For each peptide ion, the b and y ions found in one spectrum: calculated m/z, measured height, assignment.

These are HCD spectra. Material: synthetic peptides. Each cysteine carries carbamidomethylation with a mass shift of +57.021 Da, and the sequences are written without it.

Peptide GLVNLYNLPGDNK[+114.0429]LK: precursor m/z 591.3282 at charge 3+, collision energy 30
147.113 2 y1
171.113 15 b2
260.197 2 y2
270.181 5 b3
384.224 2 b4
443.243 43 y7(2+)
497.308 4 b5
499.785 4 y8(2+)
502.335 2 y3
616.378 5 y4
638.338 2 y10(2+)
660.372 2 b6
694.880 1 y11(2+)
731.405 3 y5
751.902 2 y12(2+)
774.414 5 b7
788.426 13 y6
801.436 1 y13(2+)
885.479 100 y7
887.499 9 b8
998.563 7 y8
1112.606 7 y9
1275.669 4 y10

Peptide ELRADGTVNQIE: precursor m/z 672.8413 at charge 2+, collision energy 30
148.060 52 y1
243.134 4 b2
261.145 45 y2
372.188 7 b7(2+)
389.203 5 y3
399.235 4 b3
421.722 8 b8(2+)
478.743 40 b9(2+)
503.246 6 y4
542.773 76 b10(2+)
585.299 16 b5
599.315 16 b11(2+)
642.321 7 b6
743.368 41 b7
842.437 86 b8
956.480 50 b9
1084.538 100 b10
1197.622 5 b11

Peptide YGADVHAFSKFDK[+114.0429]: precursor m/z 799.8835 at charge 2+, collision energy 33
221.092 42 b2
261.156 92 y1
292.129 38 b3
376.183 63 y2
407.156 73 b4
523.251 47 y3
547.275 49 y8(2+)
643.283 47 b6
714.321 48 b7
718.352 30 y12(2+)
738.378 32 y5
861.389 37 b8
885.446 68 y6
956.484 68 y7
1093.542 100 y8

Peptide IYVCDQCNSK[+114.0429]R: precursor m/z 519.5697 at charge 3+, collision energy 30
175.119 21 y1
252.648 1 y3(2+)
277.155 63 b2
309.670 1 y4(2+)
376.223 8 b3
389.685 5 y5(2+)
417.257 13 y2
453.714 5 y6(2+)
504.289 38 y3
511.228 10 y7(2+)
536.254 4 b4
591.243 100 y8(2+)
618.332 52 y4
640.777 84 y9(2+)
651.281 4 b5
722.309 43 y10(2+)
778.362 51 y5
906.421 21 y6
1021.448 49 y7
1181.479 23 y8

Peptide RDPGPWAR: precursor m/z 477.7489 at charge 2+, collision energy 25
175.119 16 y1
272.135 89 b2
342.185 1 y6(2+)
390.693 3 b7(2+)
426.210 3 b4
683.362 100 y6
709.342 7 b6
780.379 14 b7
798.389 6 y7